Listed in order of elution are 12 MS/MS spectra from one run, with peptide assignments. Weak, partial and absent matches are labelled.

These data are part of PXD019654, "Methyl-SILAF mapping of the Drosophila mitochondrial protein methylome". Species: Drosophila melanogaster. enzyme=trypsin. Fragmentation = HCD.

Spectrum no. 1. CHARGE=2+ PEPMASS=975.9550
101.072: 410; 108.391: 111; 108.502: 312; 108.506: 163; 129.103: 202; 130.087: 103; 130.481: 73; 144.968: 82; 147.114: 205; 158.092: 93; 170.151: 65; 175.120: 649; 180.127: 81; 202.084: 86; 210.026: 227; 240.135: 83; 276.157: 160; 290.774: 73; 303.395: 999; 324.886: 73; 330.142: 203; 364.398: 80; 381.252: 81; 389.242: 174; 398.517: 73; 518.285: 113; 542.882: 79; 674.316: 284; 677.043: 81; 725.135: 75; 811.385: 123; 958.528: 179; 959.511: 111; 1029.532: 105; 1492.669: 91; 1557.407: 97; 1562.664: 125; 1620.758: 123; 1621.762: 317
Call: NSQPEEENRYNAELEK at M+1
Probability: 0.80
Runners-up: NSQPEEEN(deam)RYNAELEK - 0.05
Neutral mass: 1949.895 Da (M+1 peak)
Annotation (first sequence):
  147.114 y1
  276.157 y2
  389.242 y3
  518.285 y4
  1620.758 y13
  202.084 b2
  330.142 b3
  129.103 y1-H2O
  130.087 y1-NH3
  101.072 imm(Q)
  1621.762 y13 13C

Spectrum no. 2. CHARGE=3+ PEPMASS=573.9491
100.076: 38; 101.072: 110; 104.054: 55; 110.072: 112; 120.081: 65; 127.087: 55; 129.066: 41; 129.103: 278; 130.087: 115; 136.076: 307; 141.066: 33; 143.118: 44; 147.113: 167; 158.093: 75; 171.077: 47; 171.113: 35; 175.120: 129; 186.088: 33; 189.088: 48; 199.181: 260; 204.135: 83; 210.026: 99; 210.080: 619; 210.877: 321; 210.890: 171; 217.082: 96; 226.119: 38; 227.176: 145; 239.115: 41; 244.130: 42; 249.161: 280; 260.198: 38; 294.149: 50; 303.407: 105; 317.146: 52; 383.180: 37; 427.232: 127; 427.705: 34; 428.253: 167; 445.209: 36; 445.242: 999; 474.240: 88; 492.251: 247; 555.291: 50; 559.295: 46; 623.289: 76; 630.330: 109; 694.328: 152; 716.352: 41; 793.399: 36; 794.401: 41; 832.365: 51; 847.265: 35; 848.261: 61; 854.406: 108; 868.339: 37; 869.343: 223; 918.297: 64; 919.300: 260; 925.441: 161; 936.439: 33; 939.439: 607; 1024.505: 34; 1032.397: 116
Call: TDVTHTQAAVAMPTM(ox)K at M+2
Probability: 0.99
Neutral mass: 1718.825 Da (M+2 peak)
Annotation:
  147.113 y1
  294.149 y2
  492.251 y4
  623.289 y5
  694.328 y6
  793.399 y7
  217.082 b2
  854.406 b8
  427.705 b8 2+
  925.441 b9
  1024.505 b10
  129.103 y1-H2O
  130.087 y1-NH3
  428.253 y4-CH4SO
  474.240 y4-H2O
  559.295 y5-CH4SO
  630.330 y6-CH4SO
  383.180 b7-H2O 2+
  189.088 a2
  101.072 imm(Q)
  104.054 imm(M)
  110.072 imm(H)
  794.401 y7 13C

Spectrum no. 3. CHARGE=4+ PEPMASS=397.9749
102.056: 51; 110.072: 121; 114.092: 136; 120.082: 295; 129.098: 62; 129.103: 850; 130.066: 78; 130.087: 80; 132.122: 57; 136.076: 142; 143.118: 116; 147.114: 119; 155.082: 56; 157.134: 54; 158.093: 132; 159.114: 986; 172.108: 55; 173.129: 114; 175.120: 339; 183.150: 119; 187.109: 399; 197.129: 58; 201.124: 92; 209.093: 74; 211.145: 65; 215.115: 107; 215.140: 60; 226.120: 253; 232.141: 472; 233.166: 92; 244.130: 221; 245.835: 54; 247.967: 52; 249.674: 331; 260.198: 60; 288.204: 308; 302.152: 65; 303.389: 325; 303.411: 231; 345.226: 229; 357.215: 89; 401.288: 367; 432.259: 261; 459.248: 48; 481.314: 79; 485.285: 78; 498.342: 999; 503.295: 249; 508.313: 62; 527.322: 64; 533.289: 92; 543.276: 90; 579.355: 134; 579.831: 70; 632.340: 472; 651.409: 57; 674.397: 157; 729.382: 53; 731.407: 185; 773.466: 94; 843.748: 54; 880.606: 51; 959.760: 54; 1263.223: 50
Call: SVDKLADKVEASLGR at M+1
Probability: 0.99
Neutral mass: 1587.870 Da (M+1 peak)
Annotation:
  175.120 y1
  232.141 y2
  345.226 y3
  432.259 y4
  503.295 y5
  632.340 y6
  731.407 y7
  579.831 y11 2+
  187.109 b2
  729.382 b7
  158.093 y1-NH3
  215.115 y2-NH3
  485.285 y5-H2O
  159.114 a2
  357.215 int DKL
  102.056 imm(E)

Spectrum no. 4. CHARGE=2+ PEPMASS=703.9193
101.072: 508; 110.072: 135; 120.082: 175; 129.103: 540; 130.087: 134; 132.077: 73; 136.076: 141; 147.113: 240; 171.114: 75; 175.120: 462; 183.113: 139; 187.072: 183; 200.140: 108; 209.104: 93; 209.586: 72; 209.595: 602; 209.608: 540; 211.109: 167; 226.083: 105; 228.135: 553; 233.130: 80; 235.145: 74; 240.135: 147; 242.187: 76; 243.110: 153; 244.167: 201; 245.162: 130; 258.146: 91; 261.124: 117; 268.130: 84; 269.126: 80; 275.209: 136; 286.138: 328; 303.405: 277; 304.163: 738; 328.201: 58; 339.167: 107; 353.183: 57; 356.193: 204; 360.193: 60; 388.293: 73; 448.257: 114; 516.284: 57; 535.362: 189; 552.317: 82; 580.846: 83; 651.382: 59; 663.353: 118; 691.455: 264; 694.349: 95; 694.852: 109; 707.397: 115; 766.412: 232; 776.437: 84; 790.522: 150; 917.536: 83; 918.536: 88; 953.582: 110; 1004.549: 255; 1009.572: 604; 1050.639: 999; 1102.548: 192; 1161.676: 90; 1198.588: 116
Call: LNQPYVGVFLKK at M+1
Probability: 0.99
Neutral mass: 1405.824 Da (M+1 peak)
Annotation:
  147.113 y1
  275.209 y2
  388.293 y3
  535.362 y4
  691.455 y6
  790.522 y7
  953.582 y8
  1050.639 y9
  228.135 b2
  356.193 b3
  129.103 y1-H2O
  130.087 y1-NH3
  1161.676 y10-NH3
  211.109 b2-NH3
  339.167 b3-NH3
  200.140 a2
  328.201 a3
  360.193 int PYV
  516.284 int PYVGV
  663.353 int PYVGVF
  101.072 imm(Q)
  120.082 imm(F)
  136.076 imm(Y)

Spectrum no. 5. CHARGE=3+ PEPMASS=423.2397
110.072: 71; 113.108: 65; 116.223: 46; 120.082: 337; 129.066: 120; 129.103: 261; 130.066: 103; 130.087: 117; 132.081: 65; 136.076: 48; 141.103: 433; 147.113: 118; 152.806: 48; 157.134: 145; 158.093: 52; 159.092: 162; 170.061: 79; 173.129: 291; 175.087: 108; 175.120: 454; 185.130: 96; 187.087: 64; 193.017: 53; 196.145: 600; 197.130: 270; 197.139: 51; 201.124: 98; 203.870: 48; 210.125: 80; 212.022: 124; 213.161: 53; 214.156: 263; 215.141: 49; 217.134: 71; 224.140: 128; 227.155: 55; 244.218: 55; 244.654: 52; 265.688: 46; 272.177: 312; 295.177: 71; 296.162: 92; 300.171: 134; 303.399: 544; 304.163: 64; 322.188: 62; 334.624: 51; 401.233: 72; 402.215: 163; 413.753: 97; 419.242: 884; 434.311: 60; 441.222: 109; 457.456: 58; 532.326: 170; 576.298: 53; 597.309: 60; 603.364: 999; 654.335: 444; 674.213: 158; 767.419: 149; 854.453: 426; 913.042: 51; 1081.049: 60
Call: IWISLGGVHER at M+1
Probability: 0.99
Neutral mass: 1266.697 Da (M+1 peak)
Annotation:
  175.120 y1
  304.163 y2
  441.222 y3
  597.309 y5
  654.335 y6
  767.419 y7
  854.453 y8
  300.171 b2
  158.093 y1-NH3
  272.177 a2
  110.072 imm(H)
  159.092 imm(W)

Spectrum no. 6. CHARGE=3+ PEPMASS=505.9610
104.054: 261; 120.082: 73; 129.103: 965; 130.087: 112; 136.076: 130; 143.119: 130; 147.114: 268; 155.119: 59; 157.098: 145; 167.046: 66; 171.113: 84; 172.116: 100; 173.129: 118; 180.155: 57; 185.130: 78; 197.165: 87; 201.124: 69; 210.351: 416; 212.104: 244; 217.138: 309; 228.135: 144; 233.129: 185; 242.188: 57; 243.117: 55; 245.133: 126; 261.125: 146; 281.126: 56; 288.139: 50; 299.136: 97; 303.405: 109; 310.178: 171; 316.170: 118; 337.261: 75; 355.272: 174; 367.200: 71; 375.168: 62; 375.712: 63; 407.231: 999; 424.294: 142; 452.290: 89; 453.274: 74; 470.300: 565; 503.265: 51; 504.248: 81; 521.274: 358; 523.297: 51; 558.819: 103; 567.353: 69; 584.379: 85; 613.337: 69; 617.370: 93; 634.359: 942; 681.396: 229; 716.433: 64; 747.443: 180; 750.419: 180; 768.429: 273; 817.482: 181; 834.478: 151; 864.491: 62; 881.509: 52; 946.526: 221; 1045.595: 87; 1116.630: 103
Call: KLLDPNSILNPYK at M+1
Probability: 0.99
Neutral mass: 1514.861 Da (M+1 peak)
Annotation:
  147.114 y1
  310.178 y2
  407.231 y3
  521.274 y4
  634.359 y5
  747.443 y6
  834.478 y7
  242.188 b2
  355.272 b3
  470.300 b4
  567.353 b5
  681.396 b6
  768.429 b7
  881.509 b8
  129.103 y1-H2O
  130.087 y1-NH3
  503.265 y4-H2O
  504.248 y4-NH3
  337.261 b3-H2O
  452.290 b4-H2O
  453.274 b4-NH3
  750.419 b7-H2O
  375.712 b7-H2O 2+
  864.491 b8-NH3
  173.129 int SI-CO
  201.124 int SI
  212.104 int PN
  228.135 int LN
  233.129 int PY-CO
  261.125 int PY
  281.126 int PNS-H2O
  299.136 int PNS
  375.168 int NPY
  136.076 imm(Y)

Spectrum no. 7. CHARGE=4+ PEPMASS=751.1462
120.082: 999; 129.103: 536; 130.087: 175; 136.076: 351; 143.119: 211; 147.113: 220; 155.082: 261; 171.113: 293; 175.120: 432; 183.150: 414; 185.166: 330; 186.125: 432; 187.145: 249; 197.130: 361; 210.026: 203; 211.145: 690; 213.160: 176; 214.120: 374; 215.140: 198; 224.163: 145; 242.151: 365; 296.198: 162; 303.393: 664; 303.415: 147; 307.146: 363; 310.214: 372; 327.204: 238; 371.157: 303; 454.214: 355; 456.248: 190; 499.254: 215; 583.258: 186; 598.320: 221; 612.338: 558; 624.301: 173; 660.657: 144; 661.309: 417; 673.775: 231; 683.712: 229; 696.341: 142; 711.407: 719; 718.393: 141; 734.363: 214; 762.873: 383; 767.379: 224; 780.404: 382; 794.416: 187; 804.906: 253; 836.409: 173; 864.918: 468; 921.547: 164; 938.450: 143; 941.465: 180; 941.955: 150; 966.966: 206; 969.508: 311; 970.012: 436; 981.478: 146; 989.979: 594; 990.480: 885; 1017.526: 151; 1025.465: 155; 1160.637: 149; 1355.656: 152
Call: VAAIEAGVPIVPGTDGPVTTKEEALEFC(cam)K at M+3
Probability: 0.99
Neutral mass: 3000.556 Da (M+3 peak)
Annotation:
  147.113 y1
  307.146 y2
  454.214 y3
  583.258 y4
  696.341 y5
  767.379 y6
  1025.465 y8
  1355.656 y11
  804.906 y14 2+
  989.979 y18 2+
  171.113 b2
  242.151 b3
  612.338 b7
  711.407 b8
  921.547 b10
  129.103 y1-H2O
  130.087 y1-NH3
  143.119 a2
  310.214 int VPI
  371.157 int PGTD
  120.082 imm(F)
  990.480 y18 2+ 13C

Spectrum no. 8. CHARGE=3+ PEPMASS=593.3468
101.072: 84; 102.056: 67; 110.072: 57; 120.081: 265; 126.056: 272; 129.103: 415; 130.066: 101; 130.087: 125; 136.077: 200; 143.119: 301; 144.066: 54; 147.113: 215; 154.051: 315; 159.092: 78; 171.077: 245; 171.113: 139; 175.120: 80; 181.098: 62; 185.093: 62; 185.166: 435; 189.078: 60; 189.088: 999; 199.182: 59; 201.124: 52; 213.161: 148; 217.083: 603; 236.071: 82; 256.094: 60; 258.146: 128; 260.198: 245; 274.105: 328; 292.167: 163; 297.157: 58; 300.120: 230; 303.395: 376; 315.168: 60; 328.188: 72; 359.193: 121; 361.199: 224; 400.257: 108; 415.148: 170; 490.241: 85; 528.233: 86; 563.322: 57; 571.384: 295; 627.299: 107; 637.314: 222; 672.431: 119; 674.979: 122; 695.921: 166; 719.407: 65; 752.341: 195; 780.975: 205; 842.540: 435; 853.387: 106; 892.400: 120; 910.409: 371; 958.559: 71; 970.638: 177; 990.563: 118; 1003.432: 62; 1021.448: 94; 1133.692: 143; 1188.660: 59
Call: SEGISGIYKGLTPTILK at M+1
Probability: 0.99
Neutral mass: 1777.019 Da (M+1 peak)
Annotation:
  147.113 y1
  260.198 y2
  571.384 y5
  672.431 y6
  842.540 y8
  970.638 y9
  1133.692 y10
  695.921 y13 2+
  780.975 y15 2+
  217.083 b2
  274.105 b3
  129.103 y1-H2O
  130.087 y1-NH3
  256.094 b3-H2O
  189.088 a2
  258.146 int GIS
  315.168 int GISG
  400.257 int KGLT
  102.056 imm(E)
  136.077 imm(Y)

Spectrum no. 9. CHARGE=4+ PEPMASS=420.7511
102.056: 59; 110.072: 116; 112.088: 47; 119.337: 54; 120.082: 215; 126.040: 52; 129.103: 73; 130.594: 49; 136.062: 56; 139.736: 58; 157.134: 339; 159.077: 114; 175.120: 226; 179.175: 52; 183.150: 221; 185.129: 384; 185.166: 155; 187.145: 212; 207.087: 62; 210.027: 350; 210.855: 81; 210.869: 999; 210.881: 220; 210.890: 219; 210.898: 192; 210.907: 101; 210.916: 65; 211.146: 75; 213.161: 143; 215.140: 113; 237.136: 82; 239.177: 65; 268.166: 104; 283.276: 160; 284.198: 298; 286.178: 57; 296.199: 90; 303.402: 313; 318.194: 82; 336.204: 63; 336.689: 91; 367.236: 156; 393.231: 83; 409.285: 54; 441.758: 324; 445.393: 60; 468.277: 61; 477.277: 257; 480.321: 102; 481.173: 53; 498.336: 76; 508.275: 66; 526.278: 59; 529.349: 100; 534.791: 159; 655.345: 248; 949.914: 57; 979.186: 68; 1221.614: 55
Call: ALVLTIDAPIFGHRR at M+1
Probability: 0.99
Neutral mass: 1678.975 Da (M+1 peak)
Annotation:
  175.120 y1
  468.277 y3
  336.689 y5 2+
  393.231 y6 2+
  441.758 y7 2+
  477.277 y8 2+
  534.791 y9 2+
  185.129 b2
  284.198 b3
  498.336 b5
  508.275 y4-NH3
  655.345 y5-NH3
  526.278 y9-NH3 2+
  480.321 b5-H2O
  157.134 a2
  110.072 imm(H)
  112.088 imm(R-NH3)
  120.082 imm(F)

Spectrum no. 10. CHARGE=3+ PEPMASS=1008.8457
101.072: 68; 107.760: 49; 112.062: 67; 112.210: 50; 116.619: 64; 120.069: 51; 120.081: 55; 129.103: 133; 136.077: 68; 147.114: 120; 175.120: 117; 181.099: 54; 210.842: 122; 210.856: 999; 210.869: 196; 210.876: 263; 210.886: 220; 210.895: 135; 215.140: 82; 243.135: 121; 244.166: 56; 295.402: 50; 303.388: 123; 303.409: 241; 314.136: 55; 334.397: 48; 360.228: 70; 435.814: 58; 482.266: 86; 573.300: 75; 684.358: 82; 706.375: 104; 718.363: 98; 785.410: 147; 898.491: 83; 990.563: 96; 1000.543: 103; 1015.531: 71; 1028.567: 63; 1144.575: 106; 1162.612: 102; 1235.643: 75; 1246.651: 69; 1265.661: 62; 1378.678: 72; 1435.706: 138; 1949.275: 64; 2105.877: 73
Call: KMGNSLSPTVEVTLEGDTYTLTTTSTFK at M+3
Probability: 0.90
Neutral mass: 3023.515 Da (M+3 peak)
Annotation:
  147.114 y1
  482.266 y4
  684.358 y6
  785.410 y7
  898.491 y8
  1162.612 y10
  1378.678 y12
  1435.706 y13
  718.363 b7
  1015.531 b10
  1144.575 b11
  129.103 y1-H2O
  573.300 y10-NH3 2+
  1246.651 y11-NH3
  120.081 imm(F)
  136.077 imm(Y)

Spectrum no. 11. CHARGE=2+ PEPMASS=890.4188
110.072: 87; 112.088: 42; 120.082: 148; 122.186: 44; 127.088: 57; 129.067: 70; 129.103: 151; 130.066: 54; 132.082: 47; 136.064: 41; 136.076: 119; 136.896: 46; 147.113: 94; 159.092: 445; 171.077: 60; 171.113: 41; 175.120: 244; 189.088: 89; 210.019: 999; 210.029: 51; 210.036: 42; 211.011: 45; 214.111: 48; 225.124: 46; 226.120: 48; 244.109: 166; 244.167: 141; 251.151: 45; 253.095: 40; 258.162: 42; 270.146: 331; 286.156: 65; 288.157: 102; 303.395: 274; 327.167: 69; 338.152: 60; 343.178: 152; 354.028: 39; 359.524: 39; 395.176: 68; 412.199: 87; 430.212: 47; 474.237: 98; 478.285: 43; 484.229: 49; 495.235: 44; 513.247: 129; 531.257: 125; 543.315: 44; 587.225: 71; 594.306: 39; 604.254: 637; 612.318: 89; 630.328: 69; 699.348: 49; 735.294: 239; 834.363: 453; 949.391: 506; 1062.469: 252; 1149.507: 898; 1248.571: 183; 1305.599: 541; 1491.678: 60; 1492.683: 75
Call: TSVWGVSIDVMPC(cam)GDR at M+1
Probability: 0.99
Neutral mass: 1778.823 Da (M+1 peak)
Annotation:
  175.120 y1
  604.254 y5
  735.294 y6
  834.363 y7
  949.391 y8
  1062.469 y9
  1149.507 y10
  1248.571 y11
  1305.599 y12
  1491.678 y13
  189.088 b2
  288.157 b3
  474.237 b4
  531.257 b5
  630.328 b6
  587.225 y5-NH3
  171.077 b2-H2O
  270.146 b3-H2O
  513.247 b5-H2O
  612.318 b6-H2O
  699.348 b7-H2O
  244.109 int WG
  258.162 int VW-CO
  286.156 int VW
  343.178 int VWG
  430.212 int SVWG
  112.088 imm(R-NH3)
  159.092 imm(W)
  1492.683 y13 13C

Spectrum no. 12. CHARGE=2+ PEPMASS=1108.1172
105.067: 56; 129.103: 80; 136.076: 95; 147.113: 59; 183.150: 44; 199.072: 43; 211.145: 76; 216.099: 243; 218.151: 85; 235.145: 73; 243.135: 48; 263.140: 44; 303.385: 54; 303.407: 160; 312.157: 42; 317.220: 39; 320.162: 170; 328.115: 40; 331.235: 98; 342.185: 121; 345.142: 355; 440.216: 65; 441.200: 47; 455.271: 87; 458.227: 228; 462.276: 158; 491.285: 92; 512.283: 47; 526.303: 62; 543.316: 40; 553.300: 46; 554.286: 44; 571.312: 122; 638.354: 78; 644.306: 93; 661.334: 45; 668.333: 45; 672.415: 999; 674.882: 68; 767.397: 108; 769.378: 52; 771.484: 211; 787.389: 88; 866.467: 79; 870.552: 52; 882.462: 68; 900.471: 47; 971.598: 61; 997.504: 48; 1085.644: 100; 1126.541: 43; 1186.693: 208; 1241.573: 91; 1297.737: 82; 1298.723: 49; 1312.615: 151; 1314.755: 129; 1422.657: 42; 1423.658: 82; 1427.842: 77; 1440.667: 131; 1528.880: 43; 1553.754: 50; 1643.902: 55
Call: SQELLDTLQTNTVVPIMLAK at M+1
Probability: 0.99
Neutral mass: 2214.220 Da (M+1 peak)
Annotation:
  147.113 y1
  218.151 y2
  331.235 y3
  462.276 y4
  672.415 y6
  771.484 y7
  870.552 y8
  971.598 y9
  1085.644 y10
  1186.693 y11
  1314.755 y12
  1427.842 y13
  1528.880 y14
  1643.902 y15
  216.099 b2
  345.142 b3
  458.227 b4
  571.312 b5
  787.389 b7
  900.471 b8
  129.103 y1-H2O
  1297.737 y12-NH3
  199.072 b2-NH3
  328.115 b3-NH3
  440.216 b4-H2O
  441.200 b4-NH3
  553.300 b5-H2O
  554.286 b5-NH3
  668.333 b6-H2O
  769.378 b7-H2O
  882.462 b8-H2O
  543.316 a5
  183.150 int PI-CO
  211.145 int PI
  243.135 int EL
  342.185 int PIM
  455.271 int PIML